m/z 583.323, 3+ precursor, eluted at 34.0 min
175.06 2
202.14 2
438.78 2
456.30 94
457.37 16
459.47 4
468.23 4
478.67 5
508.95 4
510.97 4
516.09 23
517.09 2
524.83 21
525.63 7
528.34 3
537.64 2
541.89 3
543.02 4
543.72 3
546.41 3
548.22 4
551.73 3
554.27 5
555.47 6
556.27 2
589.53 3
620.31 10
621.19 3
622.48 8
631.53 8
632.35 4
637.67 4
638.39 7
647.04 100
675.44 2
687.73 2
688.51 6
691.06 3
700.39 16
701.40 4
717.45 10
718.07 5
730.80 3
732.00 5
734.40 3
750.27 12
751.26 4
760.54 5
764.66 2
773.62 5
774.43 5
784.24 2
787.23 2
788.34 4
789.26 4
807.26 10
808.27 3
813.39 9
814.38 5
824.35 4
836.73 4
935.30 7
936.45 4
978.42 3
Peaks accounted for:
mz,ion
647.04,b11++
456.30,y4
516.09,b9-H2O++ or b9-NH3++
524.83,b9++
457.37,y4 13C
700.39,y6
750.27,b6
620.31,y11++
717.45,y12++
807.26,b7
813.39,y7
814.38,y7 13C
701.40,y6 13C
468.23,b8++
751.26,b6 13C
808.27,b7 13C
202.14,b2
175.06,y1
Best candidate: SNIH(cam)LQGKLEDPAIR
Estimated confidence: likely, 65%
Next best: (cam)-SNIHLQGKLEDPAIR (unlikely, 5%)
The site of the modification is ambiguous.

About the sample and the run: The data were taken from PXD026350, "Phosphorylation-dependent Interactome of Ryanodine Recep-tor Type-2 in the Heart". Derived from Mus musculus. Conditions of this sample: material: heart ventricle lysate. Proteins were proteolysed with trypsin. MS/MS on LTQ Orbitrap Discovery, fragmentation by CID. Fragment m/z values are accurate only to about 0.5.